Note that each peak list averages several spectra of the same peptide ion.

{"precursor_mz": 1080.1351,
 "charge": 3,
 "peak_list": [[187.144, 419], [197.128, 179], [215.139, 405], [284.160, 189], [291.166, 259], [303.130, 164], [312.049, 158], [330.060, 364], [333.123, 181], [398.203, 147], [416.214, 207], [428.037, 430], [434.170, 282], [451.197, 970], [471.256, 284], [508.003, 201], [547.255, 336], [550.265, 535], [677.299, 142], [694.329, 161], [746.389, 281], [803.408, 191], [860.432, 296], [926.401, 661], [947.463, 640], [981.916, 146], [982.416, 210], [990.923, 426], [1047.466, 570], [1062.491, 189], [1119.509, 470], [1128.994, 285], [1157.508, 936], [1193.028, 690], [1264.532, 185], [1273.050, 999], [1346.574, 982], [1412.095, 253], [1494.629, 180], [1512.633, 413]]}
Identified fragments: {"291.166": "y3 +SGK", "451.197": "y4 +C(+57.02)", "550.265": "y5 +V", "746.389": "y7 +PV", "803.408": "y8 +G", "860.432": "y9 +G", "947.463": "y10 +S", "1062.491": "y11 +D", "1119.509": "y12 +G", "1494.629": "y15 +SC(+57.02)Q", "926.401": "y19^2", "990.923": "y20^2 +E", "1047.466": "y21^2 +L", "1128.994": "y22^2 +Y", "1157.508": "y23^2 +G", "1193.028": "y24^2 +A", "1273.050": "y25^2 +C(+57.02)", "1346.574": "y26^2 +F", "1412.095": "y27^2 +M", "1512.633": "y29^2 +SN", "215.139": "b2 +IT", "416.214": "b4 +SN", "547.255": "b5 +M", "694.329": "b6 +F", "982.416": "b9 +C(+57.02)AG", "434.170": "y4-17", "981.916": "y20-18^2", "1264.532": "y25-17^2", "197.128": "b2-18", "284.160": "b3-18", "398.203": "b4-18", "677.299": "b6-17", "187.144": "a2", "303.130": "internal TSN", "333.123": "internal SNM"}
Proposed sequence: ITSNMFC(+57.02)AGYLEGGKDSC(+57.02)QGDSGGPVVC(+57.02)SGK, 0.99
Modifications: carbamidomethylation on C7, carbamidomethylation on C18 and carbamidomethylation on C28 | Formula: C132H208N38O49S4 | Intensity explained: 90% | Order taken from the database: I1-T2, S3-N4, G13-D16, S17-Q19, P25-V26, S29-K31

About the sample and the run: Biological source: Escherichia coli. Fragmentation technique: HCD.